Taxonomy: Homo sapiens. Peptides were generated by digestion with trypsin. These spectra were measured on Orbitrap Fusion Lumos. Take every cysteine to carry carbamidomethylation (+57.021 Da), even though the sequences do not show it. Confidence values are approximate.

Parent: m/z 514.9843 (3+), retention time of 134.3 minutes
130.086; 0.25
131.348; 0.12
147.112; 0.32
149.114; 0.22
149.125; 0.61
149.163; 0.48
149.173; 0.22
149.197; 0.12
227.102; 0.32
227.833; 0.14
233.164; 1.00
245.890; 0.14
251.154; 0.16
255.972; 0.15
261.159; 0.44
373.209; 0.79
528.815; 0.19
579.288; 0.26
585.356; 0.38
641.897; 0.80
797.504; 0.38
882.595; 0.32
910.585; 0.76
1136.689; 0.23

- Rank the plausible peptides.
  - FLLLGLRPFIPEK 99%

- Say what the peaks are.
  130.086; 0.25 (y1-NH3)
131.348; 0.12 (unassigned)
147.112; 0.32 (y1)
149.114; 0.22 (unassigned)
149.125; 0.61 (unassigned)
149.163; 0.48 (unassigned)
149.173; 0.22 (unassigned)
149.197; 0.12 (unassigned)
227.102; 0.32 (internal-PE)
227.833; 0.14 (unassigned)
233.164; 1.00 (a2)
245.890; 0.14 (unassigned)
251.154; 0.16 (unassigned)
255.972; 0.15 (unassigned)
261.159; 0.44 (b2)
373.209; 0.79 (y3)
528.815; 0.19 (y9^2)
579.288; 0.26 (unassigned)
585.356; 0.38 (y10^2)
641.897; 0.80 (y11^2)
797.504; 0.38 (unassigned)
882.595; 0.32 (a8)
910.585; 0.76 (b8)
1136.689; 0.23 (unassigned)